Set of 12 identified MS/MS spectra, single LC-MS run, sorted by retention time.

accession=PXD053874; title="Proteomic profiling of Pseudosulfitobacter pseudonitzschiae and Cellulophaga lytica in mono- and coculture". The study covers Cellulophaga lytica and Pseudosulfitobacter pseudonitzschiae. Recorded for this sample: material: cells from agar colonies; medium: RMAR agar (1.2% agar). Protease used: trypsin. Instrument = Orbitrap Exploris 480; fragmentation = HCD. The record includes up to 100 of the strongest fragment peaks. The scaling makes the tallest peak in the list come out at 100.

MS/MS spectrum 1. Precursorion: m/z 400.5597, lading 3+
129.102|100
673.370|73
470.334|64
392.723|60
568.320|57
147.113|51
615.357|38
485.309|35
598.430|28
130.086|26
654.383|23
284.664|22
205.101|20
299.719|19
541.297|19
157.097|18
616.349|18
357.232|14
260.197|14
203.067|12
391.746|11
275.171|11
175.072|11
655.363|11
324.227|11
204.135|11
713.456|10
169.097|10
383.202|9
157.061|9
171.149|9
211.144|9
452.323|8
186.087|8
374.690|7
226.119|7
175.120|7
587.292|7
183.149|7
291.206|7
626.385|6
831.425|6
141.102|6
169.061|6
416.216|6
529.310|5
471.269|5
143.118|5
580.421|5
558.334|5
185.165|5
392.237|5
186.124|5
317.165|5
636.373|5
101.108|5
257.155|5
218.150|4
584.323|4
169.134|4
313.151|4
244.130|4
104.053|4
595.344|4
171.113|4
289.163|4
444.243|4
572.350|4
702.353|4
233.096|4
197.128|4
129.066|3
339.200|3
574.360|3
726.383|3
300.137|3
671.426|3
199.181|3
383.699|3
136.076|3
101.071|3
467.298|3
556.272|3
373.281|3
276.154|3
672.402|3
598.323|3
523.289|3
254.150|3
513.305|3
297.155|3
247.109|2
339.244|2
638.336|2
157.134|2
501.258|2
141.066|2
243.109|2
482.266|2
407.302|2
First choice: VVAVGPGTKDEK
Match confidence: probable, 90%
Intensity explained: 18%
Protein match: Co-chaperonin GroES (groES, F0RCC4)
Fragment matches: imm K 101.108, y1-H2O 129.102, y1-NH3 130.086, y1 147.113, a2 171.149, y2 276.154, y8++ 416.216, y10++ 501.258, y8 831.425
Probably co-isolated: KGMPIGAK (2+), giving b2 186.124, y2 218.150, y3 275.171, b3 317.165, y5 485.309, b6 584.323, y6 616.349, b7 655.363, y7 673.370

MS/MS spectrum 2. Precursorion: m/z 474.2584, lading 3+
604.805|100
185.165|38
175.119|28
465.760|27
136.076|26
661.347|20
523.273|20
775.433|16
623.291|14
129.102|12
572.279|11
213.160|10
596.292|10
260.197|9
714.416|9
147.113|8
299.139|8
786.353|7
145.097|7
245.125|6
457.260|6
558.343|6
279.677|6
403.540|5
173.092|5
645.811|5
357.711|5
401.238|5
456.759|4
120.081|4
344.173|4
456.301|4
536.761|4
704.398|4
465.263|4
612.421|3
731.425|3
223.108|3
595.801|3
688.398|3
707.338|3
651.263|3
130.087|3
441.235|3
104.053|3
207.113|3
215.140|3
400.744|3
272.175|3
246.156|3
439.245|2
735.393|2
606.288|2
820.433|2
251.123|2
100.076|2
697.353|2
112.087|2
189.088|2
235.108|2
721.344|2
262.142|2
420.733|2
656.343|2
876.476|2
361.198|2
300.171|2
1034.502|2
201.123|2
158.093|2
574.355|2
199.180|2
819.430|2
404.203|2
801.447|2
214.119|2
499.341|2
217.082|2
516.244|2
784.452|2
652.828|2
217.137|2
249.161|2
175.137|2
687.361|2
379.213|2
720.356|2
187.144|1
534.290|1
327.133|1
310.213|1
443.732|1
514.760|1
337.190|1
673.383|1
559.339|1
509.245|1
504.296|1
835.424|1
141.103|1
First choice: VIYDEKDAVGRR
Match confidence: secure, 99%
Intensity explained: 54%
Protein match: Glycine--tRNA ligase (glyQS, F0RFH7)
Fragment matches: imm R-NH3 112.087, imm Y 136.076, y1-NH3 158.093, y1 175.119, a2 185.165, b2 213.160, y5++ 279.677, y6++ 337.190, y7++ 401.238, y10+++ 403.540, y11+++ 441.235, y8-H2O++ 456.759, y8++ 465.760, y9-NH3++ 514.760, y9++ 523.273, y5 558.343, y10-H2O++ 595.801, y10-NH3++ 596.292, y10++ 604.805, y11-NH3++ 652.828, y6-NH3 656.343, y11++ 661.347

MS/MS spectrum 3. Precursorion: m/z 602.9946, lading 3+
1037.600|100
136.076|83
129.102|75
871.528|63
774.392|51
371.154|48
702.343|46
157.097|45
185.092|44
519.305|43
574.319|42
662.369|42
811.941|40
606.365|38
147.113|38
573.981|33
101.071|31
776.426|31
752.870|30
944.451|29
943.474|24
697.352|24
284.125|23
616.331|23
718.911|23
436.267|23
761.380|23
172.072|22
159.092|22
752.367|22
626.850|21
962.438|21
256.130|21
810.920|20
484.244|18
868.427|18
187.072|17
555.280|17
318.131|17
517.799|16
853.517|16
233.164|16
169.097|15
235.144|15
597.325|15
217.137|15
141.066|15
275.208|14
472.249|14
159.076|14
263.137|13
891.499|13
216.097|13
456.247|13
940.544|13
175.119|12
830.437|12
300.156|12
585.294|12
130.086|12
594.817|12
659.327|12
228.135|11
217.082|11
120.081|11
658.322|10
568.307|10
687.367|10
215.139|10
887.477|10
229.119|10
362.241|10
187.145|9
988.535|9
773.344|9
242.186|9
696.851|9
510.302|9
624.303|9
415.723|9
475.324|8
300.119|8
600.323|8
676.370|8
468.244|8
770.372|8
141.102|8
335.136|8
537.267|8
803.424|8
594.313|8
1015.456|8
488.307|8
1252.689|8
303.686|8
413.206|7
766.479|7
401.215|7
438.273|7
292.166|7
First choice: SPADIASQPSSYKISKK
Match confidence: secure, 99%
Intensity explained: 57%
Protein match: Asparagine synthetase B (Celly_2289, F0RGB8)
Fragment matches: imm Q 101.071, y1-H2O 129.102, y1-NH3 130.086, imm Y 136.076, internal AS-H2O 141.066, internal PA-CO 141.102, y1 147.113, a2 157.097, internal AS 159.076, internal PA 169.097, b2 185.092, internal AD 187.072, internal SQ 216.097, a3 228.135, internal DI 229.119, internal KI 242.186, b3 256.130, y2 275.208, internal PAD 284.125, internal YK 292.166, internal ADI 300.156, y3 362.241, b4 371.154, a5 456.247, internal PADIA 468.244, y4 475.324, b5 484.244, y9-H2O++ 510.302, y9++ 519.305, b6-H2O 537.267, b6 555.280, y16+++ 573.981, y16+++ 13C 574.319, b7-H2O 624.303, y11++ 626.850, y12++ 662.369, internal PSSYKI 676.370, y13++ 718.911, b8-H2O 752.367, y6 766.479, b8 770.372, y14++ 776.426, y15-NH3++ 803.424, y15++ 811.941, y7 853.517, y8 940.544, y9 1037.600, y11 1252.689

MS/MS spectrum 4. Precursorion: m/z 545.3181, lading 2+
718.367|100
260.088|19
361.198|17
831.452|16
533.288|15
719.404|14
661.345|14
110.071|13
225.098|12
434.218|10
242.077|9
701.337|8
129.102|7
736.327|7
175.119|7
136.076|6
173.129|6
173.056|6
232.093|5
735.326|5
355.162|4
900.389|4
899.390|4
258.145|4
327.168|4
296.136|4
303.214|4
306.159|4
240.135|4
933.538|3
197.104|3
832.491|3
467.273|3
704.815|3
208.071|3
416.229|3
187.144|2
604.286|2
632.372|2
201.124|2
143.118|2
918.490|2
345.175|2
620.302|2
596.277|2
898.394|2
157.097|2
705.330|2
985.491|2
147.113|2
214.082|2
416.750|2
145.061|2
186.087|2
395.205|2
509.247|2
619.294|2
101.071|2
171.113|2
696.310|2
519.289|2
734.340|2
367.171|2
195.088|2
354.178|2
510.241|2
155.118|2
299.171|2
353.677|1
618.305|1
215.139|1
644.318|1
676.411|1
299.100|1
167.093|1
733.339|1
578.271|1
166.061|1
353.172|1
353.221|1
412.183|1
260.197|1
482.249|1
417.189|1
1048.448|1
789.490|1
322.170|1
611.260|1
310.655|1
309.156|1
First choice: GVTISITDKR
Match confidence: probable, 90%
Intensity explained: 13%
Protein match: DNA gyrase subunit B (gyrB, F0RGC0)
Fragment matches: a2 129.102, b2 157.097, y1 175.119, b3-H2O 240.135, b3 258.145, y2 303.214, b4-H2O 353.221, y7++ 416.750, y8++ 467.273, y4 519.289, y5 632.372, y6 719.404, y7 832.491, y8 933.538
Probably co-isolated: SHAVSNHYMQDWR (3+), giving b2 225.098, b3 296.136, y2 361.198, b4 395.205, b6 596.277, y4 604.286, b7 733.339, y5 735.326, y6 898.394

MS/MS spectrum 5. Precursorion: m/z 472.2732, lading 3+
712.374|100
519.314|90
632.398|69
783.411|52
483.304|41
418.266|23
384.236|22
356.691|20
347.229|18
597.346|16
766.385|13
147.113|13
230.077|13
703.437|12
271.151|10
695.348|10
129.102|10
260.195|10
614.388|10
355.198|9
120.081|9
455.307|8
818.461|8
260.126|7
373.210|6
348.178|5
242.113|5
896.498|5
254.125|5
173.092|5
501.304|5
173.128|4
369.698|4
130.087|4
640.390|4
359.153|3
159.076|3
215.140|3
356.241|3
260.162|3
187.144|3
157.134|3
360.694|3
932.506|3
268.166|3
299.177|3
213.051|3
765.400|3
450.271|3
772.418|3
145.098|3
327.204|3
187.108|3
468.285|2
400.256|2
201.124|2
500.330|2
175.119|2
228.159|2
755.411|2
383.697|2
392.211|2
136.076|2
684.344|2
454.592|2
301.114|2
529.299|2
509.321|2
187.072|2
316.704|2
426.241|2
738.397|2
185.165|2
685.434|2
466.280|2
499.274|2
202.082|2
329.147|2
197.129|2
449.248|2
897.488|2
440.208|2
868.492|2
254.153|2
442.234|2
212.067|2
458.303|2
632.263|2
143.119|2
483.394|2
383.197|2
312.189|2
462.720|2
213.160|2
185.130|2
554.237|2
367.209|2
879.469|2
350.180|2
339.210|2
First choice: NRLVNDALTASLK
Match confidence: secure, 99%
Intensity explained: 86%
Protein match: 3-hydroxyacyl-CoA dehydrogenase NAD-binding protein (Celly_2545, F0RIL8)
Fragment matches: y1-H2O 129.102, y1-NH3 130.087, internal TA-CO 145.098, y1 147.113, internal AL-CO 157.134, internal AS 159.076, internal TA 173.092, internal AL 185.130, internal LV-CO 185.165, internal DA 187.072, internal LT-CO 187.144, internal LT-H2O 197.129, y4-NH3++ 201.124, internal ND-CO 202.082, internal LV 213.160, internal LT 215.140, internal ND 230.077, internal TAS-H2O 242.113, b2-NH3 254.125, internal TAS 260.126, y5++ 260.162, y2 260.195, b2 271.151, b5++ 299.177, internal NDA 301.114, y6++ 316.704, internal LVN 327.204, internal VND 329.147, y3 347.229, b6-NH3++ 348.178, a3 356.241, b6++ 356.691, b3-NH3 367.209, internal LTAS 373.210, b7-NH3++ 383.697, b3 384.236, b7++ 392.211, y4-H2O 400.256, y4 418.266, a4 455.307, b4-NH3 466.280, b4 483.304, b9++ 499.274, y5-H2O 501.304, y5 519.314, b5 597.346, y6-H2O 614.388, y6 632.398, b6-NH3 695.348, y7 703.437, b6 712.374, a7 755.411, b7-H2O 765.400, b7-NH3 766.385, b7 783.411, y8 818.461, b8-NH3 879.469, b8 896.498, y9 932.506

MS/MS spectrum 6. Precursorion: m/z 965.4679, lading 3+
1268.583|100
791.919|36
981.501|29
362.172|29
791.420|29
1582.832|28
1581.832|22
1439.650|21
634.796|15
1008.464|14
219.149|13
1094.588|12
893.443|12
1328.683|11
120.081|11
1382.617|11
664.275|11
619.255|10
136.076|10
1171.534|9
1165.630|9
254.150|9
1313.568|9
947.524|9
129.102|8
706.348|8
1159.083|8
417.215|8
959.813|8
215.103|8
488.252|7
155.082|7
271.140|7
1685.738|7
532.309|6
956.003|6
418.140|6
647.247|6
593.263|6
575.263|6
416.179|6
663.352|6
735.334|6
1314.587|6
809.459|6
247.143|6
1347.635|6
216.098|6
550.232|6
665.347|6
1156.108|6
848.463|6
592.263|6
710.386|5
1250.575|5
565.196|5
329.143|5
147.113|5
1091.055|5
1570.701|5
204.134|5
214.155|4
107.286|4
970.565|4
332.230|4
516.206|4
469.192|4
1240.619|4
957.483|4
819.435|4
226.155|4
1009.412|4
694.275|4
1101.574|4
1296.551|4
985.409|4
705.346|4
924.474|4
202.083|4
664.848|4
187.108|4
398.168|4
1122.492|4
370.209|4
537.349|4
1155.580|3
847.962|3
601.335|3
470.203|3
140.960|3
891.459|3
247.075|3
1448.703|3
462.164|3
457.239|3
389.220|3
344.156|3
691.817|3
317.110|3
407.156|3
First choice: VDNSYDYQTNIPGVYAIGDVNTYKGK
Match confidence: secure, 99%
Intensity explained: 38%
Protein match: Ferredoxin--NADP reductase (Celly_1975, F0RD96)
Fragment matches: y1-H2O 129.102, imm Y 136.076, y1 147.113, a2 187.108, y2 204.134, b2 215.103, internal PGV 254.150, internal DNS 317.110, b3 329.143, y3 332.230, internal QTN 344.156, b4-H2O 398.168, internal DYQ 407.156, b4 416.179, internal PGVY 417.215, internal QTNI 457.239, internal PGVYA 488.252, internal PGVYAI 601.335, y12++ 664.848, y12++ 13C 665.347, b6 694.275, y6 710.386, y15++ 791.420, y15++ 13C 791.919, y7 809.459, y16++ 847.962, y16++ 13C 848.463, y8 924.474, y9 981.501, y10 1094.588, y11 1165.630, b11-NH3 1296.551, b11 1313.568, y12 1328.683, y15 1581.832, y15 13C 1582.832
Probably co-isolated: FVDMGNPYDTEMSNAIK (2+), giving b2 247.143, b3 362.172, y5 532.309, b5 550.232, y6 663.352, b6 664.275, y8 893.443, y9 1008.464, y10 1171.534, y11 1268.583, y13 1439.650, y14 1570.701

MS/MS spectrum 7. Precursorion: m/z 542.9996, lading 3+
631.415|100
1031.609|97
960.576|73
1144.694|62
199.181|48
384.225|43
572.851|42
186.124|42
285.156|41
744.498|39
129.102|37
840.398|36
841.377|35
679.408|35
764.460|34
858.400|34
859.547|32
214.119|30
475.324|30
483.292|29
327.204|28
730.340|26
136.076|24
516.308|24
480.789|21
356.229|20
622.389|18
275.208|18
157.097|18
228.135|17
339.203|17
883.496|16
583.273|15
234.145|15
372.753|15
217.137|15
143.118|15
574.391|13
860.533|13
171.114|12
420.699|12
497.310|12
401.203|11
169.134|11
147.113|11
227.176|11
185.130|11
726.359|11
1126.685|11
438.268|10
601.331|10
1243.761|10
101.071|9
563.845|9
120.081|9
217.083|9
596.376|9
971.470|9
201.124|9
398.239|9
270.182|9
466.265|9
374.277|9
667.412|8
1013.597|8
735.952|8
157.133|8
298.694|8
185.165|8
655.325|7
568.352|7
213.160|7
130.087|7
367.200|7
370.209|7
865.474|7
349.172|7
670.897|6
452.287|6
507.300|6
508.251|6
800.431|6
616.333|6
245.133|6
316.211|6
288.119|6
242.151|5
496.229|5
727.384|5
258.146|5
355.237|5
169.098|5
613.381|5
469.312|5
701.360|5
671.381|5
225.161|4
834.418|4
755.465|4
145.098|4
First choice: VGINVLATDIGVTVKK
Match confidence: secure, 99%
Intensity explained: 69%
Protein match: Alpha-2-macroglobulin domain protein (Celly_1124, F0RFK4)
Fragment matches: a2 129.102, y1-NH3 130.087, internal GI-CO 143.118, y1 147.113, b2 157.097, internal LA-CO 157.133, internal GI 171.114, internal LA 185.130, internal VL-CO 185.165, internal NV-CO 186.124, internal VT 201.124, internal VL 213.160, internal NV 214.119, internal TD 217.083, internal IN 228.135, internal GVT 258.146, b3 270.182, y2 275.208, internal GIN 285.156, internal ATD 288.119, y6++ 316.211, internal INV 327.204, a4 356.229, b4-NH3 367.200, y7++ 372.753, y3 374.277, b4 384.225, internal NVLA 398.239, internal LATD 401.203, b5-NH3 466.265, y4 475.324, y9++ 480.789, b5 483.292, y10-H2O++ 507.300, y10++ 516.308, y11-H2O++ 563.845, y11++ 572.851, y5 574.391, b6 596.376, y12-H2O++ 613.381, y12++ 622.389, y6 631.415, b7 667.412, y13-NH3++ 670.897, y13++ 679.408, y14++ 735.952, y7 744.498, y15++ 764.460, b9-H2O 865.474, b9 883.496, y9 960.576, y10-H2O 1013.597, y10 1031.609, y11-H2O 1126.685, y11 1144.694, y12 1243.761

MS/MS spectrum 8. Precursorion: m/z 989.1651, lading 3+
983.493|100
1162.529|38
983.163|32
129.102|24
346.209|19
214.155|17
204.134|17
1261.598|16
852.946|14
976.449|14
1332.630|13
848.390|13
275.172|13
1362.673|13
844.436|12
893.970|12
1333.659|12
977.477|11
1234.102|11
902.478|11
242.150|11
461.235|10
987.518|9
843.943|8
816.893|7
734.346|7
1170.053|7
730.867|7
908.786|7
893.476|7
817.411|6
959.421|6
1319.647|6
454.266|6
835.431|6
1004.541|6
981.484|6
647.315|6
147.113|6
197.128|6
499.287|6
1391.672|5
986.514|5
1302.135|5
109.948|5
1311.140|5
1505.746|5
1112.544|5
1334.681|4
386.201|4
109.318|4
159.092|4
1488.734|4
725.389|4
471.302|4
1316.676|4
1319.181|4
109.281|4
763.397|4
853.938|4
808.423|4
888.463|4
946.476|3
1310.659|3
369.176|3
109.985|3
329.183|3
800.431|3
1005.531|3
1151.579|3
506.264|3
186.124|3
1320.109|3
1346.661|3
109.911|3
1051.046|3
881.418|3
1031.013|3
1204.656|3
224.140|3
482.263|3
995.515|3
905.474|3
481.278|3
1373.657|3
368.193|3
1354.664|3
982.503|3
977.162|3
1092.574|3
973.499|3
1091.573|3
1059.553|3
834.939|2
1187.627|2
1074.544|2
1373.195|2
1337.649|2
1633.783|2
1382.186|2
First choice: QLSGIKDYVSLEGDKAVWQNSWDAAGK
Match confidence: secure, 99%
Intensity explained: 79%
Protein match: Protein translocase subunit SecA (secA, F0RFD6)
Fragment matches: y1-H2O 129.102, y1 147.113, imm W 159.092, y2-H2O 186.124, y2 204.134, a2 214.155, b2-H2O 224.140, b2 242.150, y3 275.172, b3 329.183, y4 346.209, b4-H2O 368.193, b4-NH3 369.176, b4 386.201, y5 461.235, b5-H2O 481.278, b5-NH3 482.263, b5 499.287, internal KDYV 506.264, y6 647.315, b7-NH3 725.389, y13++ 730.867, y7 734.346, b15-H2O++ 808.423, y15++ 816.893, b16-H2O++ 843.943, b16-NH3++ 844.436, y8 848.390, b16++ 852.946, y16++ 881.418, b17-H2O++ 893.476, b17-NH3++ 893.970, b17++ 902.478, b8 905.474, y25+++ 908.786, y26+++ 946.476, y9-NH3 959.421, y9 976.449, precursor-H2O+++ 983.163, precursor-NH3+++ 983.493, b9-NH3 987.518, b18++ 995.515, b9 1004.541, y19++ 1031.013, b19-NH3++ 1051.046, b19++ 1059.553, b10-NH3 1074.544, b10 1091.573, b10 13C 1092.574, y20++ 1112.544, b21-NH3++ 1151.579, y10 1162.529, y21++ 1170.053, b11-NH3 1187.627, b11 1204.656, y22++ 1234.102, y11 1261.598, b23-NH3++ 1302.135, b12-NH3 1316.676, y12 1332.630, b24-NH3++ 1337.649, y25++ 1362.673, b14-NH3 1488.734, b14 1505.746

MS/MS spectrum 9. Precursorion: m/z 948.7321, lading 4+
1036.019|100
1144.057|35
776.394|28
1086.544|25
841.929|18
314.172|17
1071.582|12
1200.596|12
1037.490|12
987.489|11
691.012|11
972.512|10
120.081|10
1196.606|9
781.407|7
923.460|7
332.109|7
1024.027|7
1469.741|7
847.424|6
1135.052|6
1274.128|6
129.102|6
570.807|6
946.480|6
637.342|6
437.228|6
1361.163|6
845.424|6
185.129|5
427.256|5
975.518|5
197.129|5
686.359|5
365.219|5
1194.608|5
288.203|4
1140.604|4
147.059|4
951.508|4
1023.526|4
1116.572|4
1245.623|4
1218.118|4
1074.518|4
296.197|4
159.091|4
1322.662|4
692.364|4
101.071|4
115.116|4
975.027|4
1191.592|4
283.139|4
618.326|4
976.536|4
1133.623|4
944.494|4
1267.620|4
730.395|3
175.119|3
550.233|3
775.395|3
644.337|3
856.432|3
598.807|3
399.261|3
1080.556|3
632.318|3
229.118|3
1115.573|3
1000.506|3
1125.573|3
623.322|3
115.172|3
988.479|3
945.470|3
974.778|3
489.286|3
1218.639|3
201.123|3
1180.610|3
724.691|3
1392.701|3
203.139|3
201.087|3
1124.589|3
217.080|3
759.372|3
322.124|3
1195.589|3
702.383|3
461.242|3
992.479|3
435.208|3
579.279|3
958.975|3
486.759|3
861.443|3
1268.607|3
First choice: SAEKFNVPVVC[+71.0371]FIDTPGAYPGIEAEERGQGEAIAR
Match confidence: probable, 90%
Protein match: Acetyl-coenzyme A carboxylase carboxyl transferase subunit alpha (accA, F0RH11)
Fragment matches: imm Q 101.071, imm F 120.081, y1 175.119, internal AI 185.129, internal VP 197.129, internal AE 201.087, internal ID-CO 201.123, internal ID 229.118, internal VPV 296.197, internal IEA 314.172, internal C[+71.0371]F 322.124, internal C[+71.0371]FI 435.208, b8++ 437.228, b9++ 486.759, internal KFNV 489.286, internal C[+71.0371]FID 550.233, b11++ 623.322, y20+++ 691.012, y21+++ 724.691, internal PVVC[+71.0371]FI 730.395, b7-NH3 759.372, b7 776.394, y16++ 841.929, b8-NH3 856.432, b15++ 861.443, y17++ 923.460, y18++ 958.975, b9 972.512, y19++ 987.489, y20++ 1036.019, b10 1071.582, y22-H2O++ 1135.052, y22++ 1144.057, y23-H2O++ 1191.592, y23++ 1200.596, b11 1245.623, y24++ 1274.128, y25++ 1361.163, b12 1392.701

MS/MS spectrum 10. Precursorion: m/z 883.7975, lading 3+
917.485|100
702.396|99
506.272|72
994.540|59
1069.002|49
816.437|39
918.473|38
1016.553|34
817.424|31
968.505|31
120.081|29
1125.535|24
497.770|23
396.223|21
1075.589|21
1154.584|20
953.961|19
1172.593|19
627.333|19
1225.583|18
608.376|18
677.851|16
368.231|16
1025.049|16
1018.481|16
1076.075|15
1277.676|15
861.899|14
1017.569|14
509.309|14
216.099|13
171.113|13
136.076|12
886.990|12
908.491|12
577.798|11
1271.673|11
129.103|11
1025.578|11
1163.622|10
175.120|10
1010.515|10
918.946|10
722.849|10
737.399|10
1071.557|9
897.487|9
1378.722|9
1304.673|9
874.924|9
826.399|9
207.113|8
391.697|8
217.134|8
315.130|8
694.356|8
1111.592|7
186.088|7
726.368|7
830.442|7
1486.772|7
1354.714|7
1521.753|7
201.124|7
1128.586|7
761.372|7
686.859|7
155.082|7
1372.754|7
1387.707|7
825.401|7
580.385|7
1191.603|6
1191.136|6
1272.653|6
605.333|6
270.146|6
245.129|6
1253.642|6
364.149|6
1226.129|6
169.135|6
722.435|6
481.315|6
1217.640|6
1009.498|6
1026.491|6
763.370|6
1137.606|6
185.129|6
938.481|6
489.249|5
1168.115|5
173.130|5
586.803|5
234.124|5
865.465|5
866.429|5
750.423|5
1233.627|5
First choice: GPAGILVNGEYTVTNFVTNPVPSFR
Match confidence: secure, 99%
Intensity explained: 46%
Protein match: Conserved repeat domain protein (Celly_3091, F0RDG6)
Fragment matches: imm F 120.081, imm Y 136.076, b2 155.082, internal GI 171.113, internal TV-CO 173.130, y1 175.120, internal TV 201.124, internal TN 216.099, y4-NH3++ 245.129, a5 368.231, b5 396.223, a6 481.315, y4-NH3 489.249, y4 506.272, b6 509.309, a7 580.385, y5 605.333, b7 608.376, y6 702.396, y7 816.437, b10 908.491, y8 917.485, y9 1016.553, b11 1071.557, b12-H2O 1154.584, y10 1163.622, b12 1172.593, b13-H2O 1253.642, b13 1271.673, y11 1277.676, b14-H2O 1354.714, y12 1378.722, b15 1486.772

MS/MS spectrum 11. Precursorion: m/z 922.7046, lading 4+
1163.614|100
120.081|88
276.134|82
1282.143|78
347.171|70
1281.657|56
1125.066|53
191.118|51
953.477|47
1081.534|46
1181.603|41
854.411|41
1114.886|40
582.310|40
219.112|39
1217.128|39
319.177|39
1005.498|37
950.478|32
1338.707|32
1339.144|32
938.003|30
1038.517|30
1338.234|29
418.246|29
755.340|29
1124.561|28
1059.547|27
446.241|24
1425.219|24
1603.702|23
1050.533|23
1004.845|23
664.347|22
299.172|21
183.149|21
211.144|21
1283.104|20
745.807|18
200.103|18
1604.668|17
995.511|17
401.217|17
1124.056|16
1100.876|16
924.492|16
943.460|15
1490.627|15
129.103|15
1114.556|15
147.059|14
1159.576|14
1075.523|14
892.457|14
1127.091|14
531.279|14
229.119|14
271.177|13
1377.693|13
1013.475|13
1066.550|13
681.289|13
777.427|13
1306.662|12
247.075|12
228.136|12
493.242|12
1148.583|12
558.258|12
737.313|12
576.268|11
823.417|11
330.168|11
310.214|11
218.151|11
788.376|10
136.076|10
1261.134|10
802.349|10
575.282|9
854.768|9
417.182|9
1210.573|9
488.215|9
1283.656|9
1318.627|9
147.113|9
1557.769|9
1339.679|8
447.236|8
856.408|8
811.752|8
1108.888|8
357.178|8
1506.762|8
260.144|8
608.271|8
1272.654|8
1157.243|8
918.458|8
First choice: FAGAVETYC[+71.0371]IEALMQDGKALQAGTSHFLGQNFAK
Match confidence: probable, 90%
Protein match: Proline--tRNA ligase (proS, F0RGD6)
Fragment matches: imm F 120.081, y1-H2O 129.103, imm Y 136.076, y1 147.113, a2 191.118, internal QA 200.103, y2 218.151, b2 219.112, internal GAV 228.136, internal VE 229.119, b3 276.134, internal LGQ 299.172, a4 319.177, internal VET 330.168, b4 347.171, internal GAVE 357.178, internal C[+71.0371]IE 417.182, a5 418.246, b5 446.241, internal C[+71.0371]IEA 488.215, y9++ 531.279, b6 575.282, y6 664.347, y7 777.427, y23+++ 811.752, y24+++ 854.768, y25+++ 892.457, precursor-NH3++++ 918.458, y8 924.492, y18++ 938.003, y26+++ 950.478, y19++ 995.511, y27+++ 1004.845, y28+++ 1038.517, y20-H2O++ 1050.533, y20++ 1059.547, y29+++ 1081.534, y30+++ 1114.556, y30+++ 13C 1114.886, y21++ 1125.066, y10 1148.583, y32+++ 1157.243, y22++ 1181.603, y23++ 1217.128, y24-H2O++ 1272.654, y24++ 1281.657, y12 1306.662, y13 1377.693, y26++ 1425.219, y27++ 1506.762

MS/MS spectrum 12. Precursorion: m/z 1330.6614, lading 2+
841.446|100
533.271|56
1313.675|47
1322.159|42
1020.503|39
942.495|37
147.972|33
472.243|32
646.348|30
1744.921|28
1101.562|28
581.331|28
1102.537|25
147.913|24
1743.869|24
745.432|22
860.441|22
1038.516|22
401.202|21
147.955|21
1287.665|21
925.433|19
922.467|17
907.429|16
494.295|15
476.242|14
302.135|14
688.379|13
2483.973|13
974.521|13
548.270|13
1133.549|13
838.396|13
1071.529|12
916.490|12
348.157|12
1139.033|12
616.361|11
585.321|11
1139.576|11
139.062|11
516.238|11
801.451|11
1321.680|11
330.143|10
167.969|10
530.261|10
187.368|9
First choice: LVMDQRTEEEVEEVLDVIGNQSK
Match confidence: probable, 90%
Intensity explained: 31%
Protein match: FIST C domain-containing protein (Celly_1238, F0RGN7)
Fragment matches: internal NQS 330.143, y4 476.242, y5-NH3 516.238, y5 533.271, y6 646.348, y7 745.432, y8 860.441, y19++ 1101.562, b9 1102.537, y12-NH3 1313.675, precursor-H2O++ 1321.680, precursor-NH3++ 1322.159